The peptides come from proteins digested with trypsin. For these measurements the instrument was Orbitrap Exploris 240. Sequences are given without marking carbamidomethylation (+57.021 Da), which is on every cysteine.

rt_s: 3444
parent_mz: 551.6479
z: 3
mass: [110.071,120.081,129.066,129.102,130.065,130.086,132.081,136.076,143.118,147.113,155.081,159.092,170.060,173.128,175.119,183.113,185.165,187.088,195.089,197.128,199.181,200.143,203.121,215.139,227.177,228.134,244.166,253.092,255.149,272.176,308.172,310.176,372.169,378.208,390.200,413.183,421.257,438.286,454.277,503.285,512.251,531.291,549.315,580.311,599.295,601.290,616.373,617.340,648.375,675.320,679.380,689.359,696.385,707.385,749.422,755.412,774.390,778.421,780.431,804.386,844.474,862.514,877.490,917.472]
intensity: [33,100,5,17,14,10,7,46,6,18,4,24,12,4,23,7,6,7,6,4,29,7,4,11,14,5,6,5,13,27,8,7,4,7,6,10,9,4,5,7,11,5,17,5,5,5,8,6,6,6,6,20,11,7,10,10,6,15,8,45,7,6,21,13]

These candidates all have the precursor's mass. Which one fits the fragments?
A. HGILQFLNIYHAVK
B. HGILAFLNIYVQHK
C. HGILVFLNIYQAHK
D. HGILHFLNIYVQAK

A

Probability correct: 0.99
Ions assigned: 147.113 y1, 454.277 y4, 617.340 y5, 844.474 y7, 195.089 b2, 308.172 b3, 421.257 b4, 549.315 b5, 696.385 b6, 129.102 y1-H2O, 130.086 y1-NH3, 372.169 internal YHA, 110.071 imm(H), 120.081 imm(F), 136.076 imm(Y)